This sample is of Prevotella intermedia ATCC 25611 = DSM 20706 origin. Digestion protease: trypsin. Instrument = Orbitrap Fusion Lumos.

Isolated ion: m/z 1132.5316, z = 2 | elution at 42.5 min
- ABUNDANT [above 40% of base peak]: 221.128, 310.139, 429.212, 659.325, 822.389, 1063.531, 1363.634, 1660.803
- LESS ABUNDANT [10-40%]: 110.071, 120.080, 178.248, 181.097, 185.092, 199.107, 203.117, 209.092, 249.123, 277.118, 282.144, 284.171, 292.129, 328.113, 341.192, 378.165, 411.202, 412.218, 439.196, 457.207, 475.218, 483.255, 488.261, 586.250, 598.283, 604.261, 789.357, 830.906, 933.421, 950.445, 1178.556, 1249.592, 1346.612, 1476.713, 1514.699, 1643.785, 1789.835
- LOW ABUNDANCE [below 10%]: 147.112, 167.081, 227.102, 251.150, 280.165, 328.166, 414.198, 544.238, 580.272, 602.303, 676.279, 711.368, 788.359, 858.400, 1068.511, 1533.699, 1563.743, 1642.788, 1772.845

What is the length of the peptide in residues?
Residues: 20.

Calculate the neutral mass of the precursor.
The calculation (m/z − 1.00728) × 2 returns 2263.049 Da.

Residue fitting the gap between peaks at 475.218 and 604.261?
Gap 129.043: glutamate (E), residue mass 129.043.

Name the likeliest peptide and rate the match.
EPTFEPSINADIQYGNFGHK
Est. probability: 0.99

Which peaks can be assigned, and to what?
147.11 is y1 | 284.17 is y2 | 341.19 is y3 | 488.26 is y4 | 602.30 is y5 | 659.33 is y6 | 822.39 is y7 | 950.45 is y8 | 1063.53 is y9 | 1178.56 is y10 | 1249.59 is y11 | 1363.63 is y12 | 1476.71 is y13 | 1563.74 is y14 | 1660.80 is y15 | 830.91 is y15(2+) | 1789.84 is y16 | 227.10 is b2 | 475.22 is b4 | 604.26 is b5 | 933.42 is y8-NH3 | 1346.61 is y12-NH3 | 1642.79 is y15-H2O | 1643.79 is y15-NH3 | 209.09 is b2-H2O | 310.14 is b3-H2O | 457.21 is b4-H2O | 586.25 is b5-H2O | 199.11 is a2 | 167.08 is internal PS-H2O | 185.09 is internal PS | 221.13 is internal TF-CO | 249.12 is internal TF | 277.12 is internal FE | 292.13 is internal QY | 378.17 is internal TFE | 412.22 is internal PSIN | 414.20 is internal INAD | 483.26 is internal PSINA | 598.28 is internal PSINAD | 110.07 is Imm-H | 120.08 is Imm-F

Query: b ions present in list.
b2, b4 and b5.

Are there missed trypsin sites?
No missed cleavages.

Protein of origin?
TonB-dependent receptor (CTM46_01515, A0A2D3LI43), residues 235 to 254; the same sequence is also encoded elsewhere (other genes: 11).

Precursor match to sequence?
Calculated m/z: 1132.5346; error: -2.6 ppm.